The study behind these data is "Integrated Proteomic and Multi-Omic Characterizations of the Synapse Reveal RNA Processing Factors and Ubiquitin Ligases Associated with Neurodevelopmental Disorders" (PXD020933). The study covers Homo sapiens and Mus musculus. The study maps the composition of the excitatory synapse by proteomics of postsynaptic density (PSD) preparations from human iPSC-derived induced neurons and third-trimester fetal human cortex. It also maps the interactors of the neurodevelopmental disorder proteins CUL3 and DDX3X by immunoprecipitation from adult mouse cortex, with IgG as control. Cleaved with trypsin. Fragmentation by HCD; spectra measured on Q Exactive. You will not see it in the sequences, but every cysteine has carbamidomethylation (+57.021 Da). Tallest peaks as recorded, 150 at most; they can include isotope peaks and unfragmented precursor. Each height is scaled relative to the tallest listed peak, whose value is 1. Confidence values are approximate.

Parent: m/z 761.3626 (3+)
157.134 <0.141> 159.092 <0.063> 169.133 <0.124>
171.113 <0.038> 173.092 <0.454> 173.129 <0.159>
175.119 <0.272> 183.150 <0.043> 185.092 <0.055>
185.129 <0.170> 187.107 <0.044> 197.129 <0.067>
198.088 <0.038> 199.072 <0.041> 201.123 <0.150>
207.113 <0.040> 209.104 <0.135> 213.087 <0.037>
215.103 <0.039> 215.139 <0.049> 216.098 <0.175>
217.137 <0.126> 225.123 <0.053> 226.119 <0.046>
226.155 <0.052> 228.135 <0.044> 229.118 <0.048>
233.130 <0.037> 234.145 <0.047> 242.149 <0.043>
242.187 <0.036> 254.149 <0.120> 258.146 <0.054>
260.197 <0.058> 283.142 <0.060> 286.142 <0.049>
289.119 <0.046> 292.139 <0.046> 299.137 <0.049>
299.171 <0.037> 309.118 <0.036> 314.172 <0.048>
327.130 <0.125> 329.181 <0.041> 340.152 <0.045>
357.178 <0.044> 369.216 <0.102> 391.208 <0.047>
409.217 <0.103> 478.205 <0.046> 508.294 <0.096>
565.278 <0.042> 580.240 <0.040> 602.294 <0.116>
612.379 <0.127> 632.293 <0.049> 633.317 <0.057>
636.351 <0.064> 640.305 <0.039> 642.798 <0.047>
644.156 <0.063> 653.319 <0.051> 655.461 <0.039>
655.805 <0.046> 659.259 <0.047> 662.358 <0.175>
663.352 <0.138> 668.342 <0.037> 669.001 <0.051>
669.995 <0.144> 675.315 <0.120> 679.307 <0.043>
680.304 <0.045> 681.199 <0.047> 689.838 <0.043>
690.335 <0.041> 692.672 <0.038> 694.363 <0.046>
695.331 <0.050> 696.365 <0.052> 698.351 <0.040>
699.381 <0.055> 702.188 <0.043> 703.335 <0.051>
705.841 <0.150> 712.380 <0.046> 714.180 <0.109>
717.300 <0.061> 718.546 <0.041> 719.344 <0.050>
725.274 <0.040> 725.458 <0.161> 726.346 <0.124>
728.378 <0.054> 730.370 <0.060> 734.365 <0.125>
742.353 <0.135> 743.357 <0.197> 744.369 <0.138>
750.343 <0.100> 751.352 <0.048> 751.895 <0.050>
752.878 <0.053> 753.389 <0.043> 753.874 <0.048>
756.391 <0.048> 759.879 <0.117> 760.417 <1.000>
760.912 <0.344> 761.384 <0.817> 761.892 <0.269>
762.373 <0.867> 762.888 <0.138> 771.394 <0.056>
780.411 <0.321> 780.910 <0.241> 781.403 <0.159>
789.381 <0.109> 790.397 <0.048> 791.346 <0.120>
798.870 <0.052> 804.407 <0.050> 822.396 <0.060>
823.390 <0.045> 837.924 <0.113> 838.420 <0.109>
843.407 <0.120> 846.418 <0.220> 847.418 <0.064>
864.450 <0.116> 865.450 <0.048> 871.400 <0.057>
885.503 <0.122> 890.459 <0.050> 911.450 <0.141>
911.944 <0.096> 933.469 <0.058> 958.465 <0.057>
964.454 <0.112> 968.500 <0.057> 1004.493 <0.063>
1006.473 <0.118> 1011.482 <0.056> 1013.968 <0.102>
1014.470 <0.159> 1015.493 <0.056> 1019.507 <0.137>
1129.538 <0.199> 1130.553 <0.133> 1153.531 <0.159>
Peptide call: AHTVVQLDCEPWGPGHEPVGP (confident, 99%)
Modified residues: only the fixed ones
Molecular formula: C101H148N28O31S
Bonds covered: 10 of 20
Protein match: Leucine-rich repeat and fibronectin type-III domain-containing protein 3 (LRFN3, Q9BTN0)
Location: 608-628
Measured neutral mass: 2281.066 Da
Order not shown by the fragments: A1-H2, T3-V4, L7-D8, C9-E10, P11-W12, P14-E17, P18-V19, G20-P21
Fragment matches: 159.092 immonium W, 173.092 y2, 209.104 b2, 254.149 y3-H2O, 292.139 b3-H2O, 357.178 internal QLD, 369.216 y4, 391.208 b4-H2O, 409.217 b4, 508.294 b5, 565.278 y11^2+, 632.293 internal PWGPGH, 636.351 b6, 771.394 y8-H2O, 789.381 y8, 846.418 y9, 847.418 y9 13C, 864.450 b8, 865.450 b8 13C, 1006.473 b9-H2O, 1014.470 y10-H2O, 1129.538 y11, 1153.531 b10